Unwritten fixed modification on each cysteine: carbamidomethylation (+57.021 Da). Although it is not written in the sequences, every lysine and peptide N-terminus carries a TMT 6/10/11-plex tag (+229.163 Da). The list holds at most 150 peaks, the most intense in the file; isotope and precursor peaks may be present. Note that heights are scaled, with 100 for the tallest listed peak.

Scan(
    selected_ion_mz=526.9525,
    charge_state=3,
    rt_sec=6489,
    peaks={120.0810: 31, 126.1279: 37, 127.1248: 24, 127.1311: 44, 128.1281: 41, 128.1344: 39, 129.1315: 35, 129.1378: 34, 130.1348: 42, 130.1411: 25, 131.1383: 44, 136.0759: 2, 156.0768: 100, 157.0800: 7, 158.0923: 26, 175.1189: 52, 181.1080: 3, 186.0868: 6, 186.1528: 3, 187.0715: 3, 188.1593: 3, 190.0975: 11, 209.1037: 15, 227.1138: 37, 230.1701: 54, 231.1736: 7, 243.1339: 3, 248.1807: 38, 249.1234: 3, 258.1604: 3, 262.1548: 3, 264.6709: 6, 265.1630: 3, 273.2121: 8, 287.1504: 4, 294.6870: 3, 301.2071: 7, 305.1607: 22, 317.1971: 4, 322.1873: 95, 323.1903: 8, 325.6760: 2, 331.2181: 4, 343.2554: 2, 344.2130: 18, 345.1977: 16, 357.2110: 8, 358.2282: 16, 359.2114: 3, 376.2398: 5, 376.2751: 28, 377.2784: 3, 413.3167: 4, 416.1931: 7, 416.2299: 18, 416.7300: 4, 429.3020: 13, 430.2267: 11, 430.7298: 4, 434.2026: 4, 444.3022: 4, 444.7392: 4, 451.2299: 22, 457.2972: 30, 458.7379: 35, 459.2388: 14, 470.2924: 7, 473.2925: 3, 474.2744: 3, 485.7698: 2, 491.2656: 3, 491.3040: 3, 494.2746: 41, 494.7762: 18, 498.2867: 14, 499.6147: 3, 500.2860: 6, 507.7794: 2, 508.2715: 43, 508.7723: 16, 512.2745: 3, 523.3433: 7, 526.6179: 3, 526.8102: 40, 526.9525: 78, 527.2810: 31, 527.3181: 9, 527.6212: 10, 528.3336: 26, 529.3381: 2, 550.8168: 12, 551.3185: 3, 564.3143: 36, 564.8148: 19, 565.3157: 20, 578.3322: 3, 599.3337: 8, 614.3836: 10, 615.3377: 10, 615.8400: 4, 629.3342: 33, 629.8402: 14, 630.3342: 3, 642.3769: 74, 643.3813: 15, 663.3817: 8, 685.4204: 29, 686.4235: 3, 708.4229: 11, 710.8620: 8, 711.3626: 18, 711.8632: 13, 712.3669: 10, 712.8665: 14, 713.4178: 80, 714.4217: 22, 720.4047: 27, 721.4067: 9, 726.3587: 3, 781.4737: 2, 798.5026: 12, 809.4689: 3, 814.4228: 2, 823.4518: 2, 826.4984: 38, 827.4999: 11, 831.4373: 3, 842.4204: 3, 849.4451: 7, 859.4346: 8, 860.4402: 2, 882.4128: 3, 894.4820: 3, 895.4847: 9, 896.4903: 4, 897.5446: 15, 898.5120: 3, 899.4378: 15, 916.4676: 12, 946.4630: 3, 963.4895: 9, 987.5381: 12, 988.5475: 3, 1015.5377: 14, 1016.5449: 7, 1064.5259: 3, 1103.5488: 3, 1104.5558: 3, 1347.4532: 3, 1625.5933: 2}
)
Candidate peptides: {"ERTNEGVIEFR": 0.99}
PTMs: only the fixed ones | Chemical formula: C65[13C]4H112N19[15N]O22 | Error: -0.5 ppm | Matched intensity: 50% | Bonds covered: 10 of 10 | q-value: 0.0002 | Species: Homo sapiens | Observed mass: 1577.836 Da
What each peak is: 175.1189 is y1; 322.1873 is y2; 451.2299 is y3; 564.3143 is y4; 663.3817 is y5; 720.4047 is y6; 849.4451 is y7; 963.4895 is y8; 359.2114 is b1; 258.1604 is b2++; 430.2267 is b5++; 916.4676 is b6; 458.7379 is b6++; 1015.5377 is b7; 508.2715 is b7++; 629.3342 is b9++; 158.0923 is y1-NH3; 305.1607 is y2-NH3; 434.2026 is y3-NH3; 831.4373 is y7-H2O; 946.4630 is y8-NH3; 498.2867 is b2-NH3; 599.3337 is b3-NH3; 842.4204 is b5-NH3; 899.4378 is b6-NH3; 331.2181 is a1; 987.5381 is a7; 526.9525 is p+++; 120.0810 is immonium F; 230.1701 is cleaved tag; 126.1279 is tag reporter; 127.1248 is tag reporter; 127.1311 is tag reporter; 128.1281 is tag reporter; 128.1344 is tag reporter; 129.1315 is tag reporter; 129.1378 is tag reporter; 130.1348 is tag reporter; 130.1411 is tag reporter; 131.1383 is tag reporter; 231.1736 is cleaved tag isotope; 323.1903 is y2 isotope; 430.7298 is b5++ isotope; 459.2388 is b6++ isotope; 508.7723 is b7++ isotope; 565.3157 is y4 isotope; 629.8402 is b9++ isotope; 721.4067 is y6 isotope; 988.5475 is a7 isotope; 1016.5449 is b7 isotope

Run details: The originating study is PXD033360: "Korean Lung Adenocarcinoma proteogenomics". Sample from Homo sapiens. Digest: trypsin. Fragmentation: HCD; instrument: Q Exactive.